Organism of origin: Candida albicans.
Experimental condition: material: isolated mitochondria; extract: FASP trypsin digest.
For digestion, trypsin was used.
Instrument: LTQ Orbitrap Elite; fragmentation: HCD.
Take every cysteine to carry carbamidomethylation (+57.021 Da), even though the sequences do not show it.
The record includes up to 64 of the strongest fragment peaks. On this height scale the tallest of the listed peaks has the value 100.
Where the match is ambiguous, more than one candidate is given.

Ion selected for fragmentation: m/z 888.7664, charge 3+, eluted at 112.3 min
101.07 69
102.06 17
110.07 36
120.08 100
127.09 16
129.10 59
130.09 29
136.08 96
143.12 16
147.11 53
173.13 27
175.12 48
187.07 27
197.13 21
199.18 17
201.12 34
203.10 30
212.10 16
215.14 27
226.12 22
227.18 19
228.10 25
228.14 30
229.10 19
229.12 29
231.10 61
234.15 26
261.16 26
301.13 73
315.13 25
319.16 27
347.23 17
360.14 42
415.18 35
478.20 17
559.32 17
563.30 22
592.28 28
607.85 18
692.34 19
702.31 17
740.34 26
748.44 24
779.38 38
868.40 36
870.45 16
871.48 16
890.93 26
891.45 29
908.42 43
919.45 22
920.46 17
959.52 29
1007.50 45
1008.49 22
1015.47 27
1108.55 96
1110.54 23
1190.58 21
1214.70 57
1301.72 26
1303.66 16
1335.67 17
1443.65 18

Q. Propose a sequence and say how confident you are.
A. YHNPDIQFTVNNITVESESELSK
ID confidence: 99%

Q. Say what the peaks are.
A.
ion	m/z
y1 +K	147.11
y2 +S	234.15
y3 +L	347.23
y5 +SE	563.30
y6 +E	692.34
y7 +S	779.38
y8 +E	908.42
y9 +V	1007.50
y10 +T	1108.55
y12 +NI	1335.67
b2 +YH	301.13
b3 +N	415.18
b6 +PDI	740.34
b7 +Q	868.40
b8 +F	1015.47
b12	1443.65
y1-H2O	129.10
y1-NH3	130.09
TV-CO internal	173.13
IT-H2O internal	197.13
TV internal	201.12
NP internal	212.10
IT internal	215.14
NI internal	228.14
NN internal	229.10
DI internal	229.12
immonium Q	101.07
immonium E	102.06
immonium H	110.07
immonium F	120.08
immonium Y	136.08

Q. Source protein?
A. Mitochondrial 54S ribosomal protein MRP49 (CAALFM_C702120CA, Q5AH35), residues 76 to 98.

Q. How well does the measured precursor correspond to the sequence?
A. Compared with the calculated m/z (888.7644), the error amounts to +2.2 ppm.